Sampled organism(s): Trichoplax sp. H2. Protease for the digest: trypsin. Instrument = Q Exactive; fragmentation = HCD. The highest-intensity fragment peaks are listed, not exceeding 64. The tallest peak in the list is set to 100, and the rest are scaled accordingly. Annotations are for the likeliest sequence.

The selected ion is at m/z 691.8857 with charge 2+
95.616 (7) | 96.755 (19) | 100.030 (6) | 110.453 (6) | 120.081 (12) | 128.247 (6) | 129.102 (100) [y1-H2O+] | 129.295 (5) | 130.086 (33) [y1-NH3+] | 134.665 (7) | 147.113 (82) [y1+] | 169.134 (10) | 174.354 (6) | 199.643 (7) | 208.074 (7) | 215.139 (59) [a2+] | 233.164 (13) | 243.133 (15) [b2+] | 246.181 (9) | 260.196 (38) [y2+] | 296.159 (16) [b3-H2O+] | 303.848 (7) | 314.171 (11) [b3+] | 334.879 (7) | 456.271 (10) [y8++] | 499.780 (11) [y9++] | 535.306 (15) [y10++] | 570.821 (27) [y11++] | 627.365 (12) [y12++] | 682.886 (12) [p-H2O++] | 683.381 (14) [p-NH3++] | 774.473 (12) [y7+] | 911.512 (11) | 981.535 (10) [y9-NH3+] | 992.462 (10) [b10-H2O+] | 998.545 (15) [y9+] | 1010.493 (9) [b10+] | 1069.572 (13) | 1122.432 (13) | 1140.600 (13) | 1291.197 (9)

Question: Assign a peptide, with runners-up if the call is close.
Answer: ELAASHSNVTIIK (very high, 99%)

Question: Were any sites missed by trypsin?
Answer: No.

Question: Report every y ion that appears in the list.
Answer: y1, y2, y7, y8, y9, y10, y11 and y12.

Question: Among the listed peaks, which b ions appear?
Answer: b2, b3 and b10.

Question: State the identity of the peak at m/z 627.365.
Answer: The ion y12++ accounts for m/z 627.365: the last 12 residues (LAASHSNVTIIK), charge 2+.